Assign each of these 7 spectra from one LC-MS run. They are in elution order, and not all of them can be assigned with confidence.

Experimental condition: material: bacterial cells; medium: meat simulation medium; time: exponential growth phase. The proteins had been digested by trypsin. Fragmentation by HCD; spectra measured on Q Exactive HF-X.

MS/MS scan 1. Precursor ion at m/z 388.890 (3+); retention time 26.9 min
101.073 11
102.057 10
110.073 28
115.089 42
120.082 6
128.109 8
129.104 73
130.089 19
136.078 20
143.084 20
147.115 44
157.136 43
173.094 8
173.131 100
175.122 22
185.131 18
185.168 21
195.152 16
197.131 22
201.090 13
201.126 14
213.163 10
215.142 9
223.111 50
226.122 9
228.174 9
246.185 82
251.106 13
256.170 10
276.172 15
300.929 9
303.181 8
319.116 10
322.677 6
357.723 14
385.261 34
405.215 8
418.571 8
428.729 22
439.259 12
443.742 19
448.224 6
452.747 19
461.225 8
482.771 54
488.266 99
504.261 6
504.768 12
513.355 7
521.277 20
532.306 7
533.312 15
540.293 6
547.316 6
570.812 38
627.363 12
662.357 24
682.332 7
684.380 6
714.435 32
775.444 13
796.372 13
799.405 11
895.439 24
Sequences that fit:
- TVSYSNKPIR, probability 99%
Bond coverage: 7 of 9
Matched peaks: {"immonium Y": 136.08, "a(2)": 173.13, "y(1)": 175.12, "b(2)": 201.13, "y(6)(2+)": 357.72, "y(3)": 385.26, "y(7)(2+)": 439.26, "y(8)(2+)": 482.77, "y(4)": 513.36, "y(9)(2+)": 532.31, "y(6)": 714.44}

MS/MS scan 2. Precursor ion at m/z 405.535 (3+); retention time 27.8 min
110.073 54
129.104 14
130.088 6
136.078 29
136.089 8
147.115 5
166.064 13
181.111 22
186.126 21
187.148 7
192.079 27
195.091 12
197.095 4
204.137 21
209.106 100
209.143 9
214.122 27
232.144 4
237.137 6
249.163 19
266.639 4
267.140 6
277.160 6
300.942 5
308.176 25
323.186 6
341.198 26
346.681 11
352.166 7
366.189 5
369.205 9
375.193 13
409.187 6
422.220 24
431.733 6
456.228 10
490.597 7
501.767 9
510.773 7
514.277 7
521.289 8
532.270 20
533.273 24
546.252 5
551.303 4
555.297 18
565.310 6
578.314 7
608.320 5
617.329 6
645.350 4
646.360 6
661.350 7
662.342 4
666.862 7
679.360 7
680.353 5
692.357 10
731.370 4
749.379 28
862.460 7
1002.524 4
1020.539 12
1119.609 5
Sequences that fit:
- KTSGAMM(ox)M(ox)LGR, probability 25%
- KTSGAM(ox)MM(ox)LGR, probability 20%
- KTSGAM(ox)M(ox)MLGR, probability 15%
- none of these, probability 40%
Matched peaks, taking the likeliest candidate: {"b(5)-H2O(2+)": 214.12, "y(2)": 232.14}

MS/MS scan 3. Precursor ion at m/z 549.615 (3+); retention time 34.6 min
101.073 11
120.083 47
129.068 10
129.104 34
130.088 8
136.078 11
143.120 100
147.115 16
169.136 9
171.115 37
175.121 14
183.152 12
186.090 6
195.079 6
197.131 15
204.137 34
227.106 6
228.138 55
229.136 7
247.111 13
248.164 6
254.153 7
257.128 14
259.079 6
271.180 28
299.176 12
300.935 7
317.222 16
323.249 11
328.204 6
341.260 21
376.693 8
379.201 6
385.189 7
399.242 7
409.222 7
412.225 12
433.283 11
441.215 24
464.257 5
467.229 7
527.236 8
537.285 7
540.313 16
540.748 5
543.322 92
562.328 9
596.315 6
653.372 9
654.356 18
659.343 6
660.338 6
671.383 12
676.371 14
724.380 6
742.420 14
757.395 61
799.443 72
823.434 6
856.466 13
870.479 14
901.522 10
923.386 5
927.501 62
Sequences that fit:
- EM(ox)GSEPVADDVVVKR, probability 60%
- none of these, probability 40%
Matched peaks: {"y(1)": 175.12, "b(2)-H2O": 259.08, "y(10)-H2O(2+)": 540.31, "y(8)": 901.52}

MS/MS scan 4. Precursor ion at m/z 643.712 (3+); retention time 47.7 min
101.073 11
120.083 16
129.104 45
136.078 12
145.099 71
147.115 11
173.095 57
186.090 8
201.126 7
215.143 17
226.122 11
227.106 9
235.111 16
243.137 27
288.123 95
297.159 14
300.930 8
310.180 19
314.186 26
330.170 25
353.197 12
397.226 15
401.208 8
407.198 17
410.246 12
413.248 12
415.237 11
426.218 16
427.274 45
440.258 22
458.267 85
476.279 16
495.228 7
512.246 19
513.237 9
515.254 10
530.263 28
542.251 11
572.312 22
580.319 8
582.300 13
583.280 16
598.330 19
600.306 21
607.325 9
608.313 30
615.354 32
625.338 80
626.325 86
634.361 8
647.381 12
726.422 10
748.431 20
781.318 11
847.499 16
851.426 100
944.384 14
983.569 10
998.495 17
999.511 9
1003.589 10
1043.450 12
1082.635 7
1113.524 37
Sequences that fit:
- KVAEGLQVTGVVTSIQTAK, probability 90%
Bond coverage: 8 of 18
Species: Brochothrix thermosphacta
Matched peaks: {"immonium Q": 101.07, "y(1)-H2O": 129.10, "y(1)": 147.12, "y(2)-NH3": 201.13, "b(4)-H2O": 410.25, "b(8)(2+)": 413.25, "y(6)": 647.38, "b(7)": 726.42, "y(7)": 748.43, "y(8)": 847.50, "b(10)": 983.57, "y(10)": 1003.59, "b(11)": 1082.64}
Probable second peptide in the scan: TADFPELSDYK, 2+, precursor 643.31. Ions: b(2) 173.10, b(3) 288.12, y(2) 310.18, y(4) 512.25, y(7) 851.43, y(8) 998.50, y(9) 1113.52

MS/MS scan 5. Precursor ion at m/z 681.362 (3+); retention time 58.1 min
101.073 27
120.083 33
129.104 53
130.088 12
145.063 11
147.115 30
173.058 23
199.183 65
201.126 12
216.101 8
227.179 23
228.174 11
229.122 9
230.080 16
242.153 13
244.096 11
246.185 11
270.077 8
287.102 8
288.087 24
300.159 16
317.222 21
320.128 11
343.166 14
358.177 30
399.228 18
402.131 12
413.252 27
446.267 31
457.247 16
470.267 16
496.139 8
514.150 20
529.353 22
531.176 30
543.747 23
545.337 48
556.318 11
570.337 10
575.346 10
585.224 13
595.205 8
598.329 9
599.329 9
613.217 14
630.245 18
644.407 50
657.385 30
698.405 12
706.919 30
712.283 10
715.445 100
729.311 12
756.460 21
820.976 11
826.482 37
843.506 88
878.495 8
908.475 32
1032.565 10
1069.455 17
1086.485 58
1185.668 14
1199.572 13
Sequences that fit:
- DGDNEVVKNDIQAVVEAVK, probability 99%
Bond coverage: 16 of 18
Species: Brochothrix thermosphacta
Matched peaks: {"immonium Q": 101.07, "y(1)-H2O": 129.10, "y(1)-NH3": 130.09, "a(2)": 145.06, "y(1)": 147.12, "b(2)": 173.06, "internal EV-CO": 201.13, "internal NE-CO": 216.10, "y(2)-H2O": 228.17, "internal EV": 229.12, "internal DN": 230.08, "internal IQ": 242.15, "internal NE": 244.10, "y(2)": 246.19, "b(3)-H2O": 270.08, "internal GDN": 287.10, "b(3)": 288.09, "internal VEA": 300.16, "y(3)": 317.22, "internal NEV": 343.17, "internal KND": 358.18, "internal AVVE": 399.23, "b(4)": 402.13, "y(8)-H2O(2+)": 413.25, "y(4)": 446.27, "internal VKND": 457.25, "b(5)-NH3": 514.15, "b(5)": 531.18, "b(10)(2+)": 543.75, "y(5)": 545.34, "b(6)-NH3": 613.22, "b(6)": 630.25, "y(6)": 644.41, "y(12)(2+)": 657.39, "y(13)(2+)": 706.92, "b(7)-NH3": 712.28, "y(7)": 715.45, "b(7)": 729.31, "y(14)(2+)": 756.46, "y(15)(2+)": 820.98, "y(8)-NH3": 826.48, "y(8)": 843.51, "b(10)-NH3": 1069.46, "b(10)": 1086.49, "y(11)": 1185.67, "b(11)": 1199.57}

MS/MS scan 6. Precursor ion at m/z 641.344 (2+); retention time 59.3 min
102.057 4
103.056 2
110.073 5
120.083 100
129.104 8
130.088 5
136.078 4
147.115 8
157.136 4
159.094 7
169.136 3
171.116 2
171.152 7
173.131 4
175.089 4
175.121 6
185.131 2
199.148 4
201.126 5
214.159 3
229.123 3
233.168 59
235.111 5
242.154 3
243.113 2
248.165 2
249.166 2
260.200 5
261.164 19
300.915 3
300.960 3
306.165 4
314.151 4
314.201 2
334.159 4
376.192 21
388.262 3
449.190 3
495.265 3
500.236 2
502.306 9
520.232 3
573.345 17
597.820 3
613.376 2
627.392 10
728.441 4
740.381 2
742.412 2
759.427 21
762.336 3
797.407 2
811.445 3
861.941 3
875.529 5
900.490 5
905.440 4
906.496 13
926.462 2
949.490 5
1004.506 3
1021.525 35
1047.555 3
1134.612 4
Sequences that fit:
- FLDFWANQIK, probability 99%
Bond coverage: 9 of 9
Species: Brochothrix thermosphacta
Matched peaks: {"immonium F": 120.08, "y(1)-H2O": 129.10, "y(1)-NH3": 130.09, "y(1)": 147.12, "immonium W": 159.09, "internal LD-CO": 201.13, "internal QI-CO": 214.16, "internal LD": 229.12, "a(2)": 233.17, "internal QI": 242.15, "internal NQ": 243.11, "y(2)": 260.20, "b(2)": 261.16, "internal FW-CO": 306.17, "internal ANQ": 314.15, "internal FW": 334.16, "b(3)": 376.19, "y(3)": 388.26, "internal DFW": 449.19, "internal WANQ": 500.24, "y(4)": 502.31, "y(5)": 573.35, "y(6)": 759.43, "y(7)": 906.50, "y(8)-NH3": 1004.51, "y(8)": 1021.53, "y(9)": 1134.61}

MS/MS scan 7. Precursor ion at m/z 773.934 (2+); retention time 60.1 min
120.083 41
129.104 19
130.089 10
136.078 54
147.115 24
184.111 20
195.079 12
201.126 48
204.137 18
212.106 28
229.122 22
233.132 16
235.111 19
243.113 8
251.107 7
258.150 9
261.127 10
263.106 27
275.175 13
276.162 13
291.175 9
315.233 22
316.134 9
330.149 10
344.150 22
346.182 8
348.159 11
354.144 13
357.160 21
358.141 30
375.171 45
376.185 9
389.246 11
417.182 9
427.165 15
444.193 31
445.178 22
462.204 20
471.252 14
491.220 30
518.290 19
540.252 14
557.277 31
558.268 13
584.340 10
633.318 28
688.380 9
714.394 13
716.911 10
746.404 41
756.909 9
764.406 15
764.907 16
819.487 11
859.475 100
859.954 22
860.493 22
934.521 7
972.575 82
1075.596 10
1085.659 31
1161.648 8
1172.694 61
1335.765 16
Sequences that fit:
- NPYSIILLDEIEK, probability 99%
Bond coverage: 12 of 12
Matched peaks: {"y(1)-H2O": 129.10, "y(1)-NH3": 130.09, "immonium Y": 136.08, "y(1)": 147.12, "a(2)": 184.11, "b(2)-NH3": 195.08, "internal SI": 201.13, "b(2)": 212.11, "internal LD": 229.12, "internal PY-CO": 233.13, "internal YS": 251.11, "y(2)-H2O": 258.15, "internal PY": 261.13, "y(2)": 276.16, "internal PYS-H2O": 330.15, "internal PYS": 348.16, "b(3)-H2O": 357.16, "b(3)-NH3": 358.14, "b(3)": 375.17, "y(3)": 389.25, "b(4)-H2O": 444.19, "b(4)-NH3": 445.18, "b(4)": 462.20, "internal LLDE": 471.25, "y(4)": 518.29, "b(5)-H2O": 557.28, "b(5)-NH3": 558.27, "y(5)": 633.32, "b(6)": 688.38, "y(12)(2+)": 716.91, "y(6)": 746.40, "y(8)": 972.58, "y(9)": 1085.66, "y(10)": 1172.69, "y(11)": 1335.77}
Probable second peptide in the scan: FDIDIPSDEKNLDGLNFLAGK, 3+, precursor 774.40. Ions: y(2) 204.14, b(2) 263.11, y(3) 275.18, b(4) 491.22, y(8) 819.49, y(11) 1161.65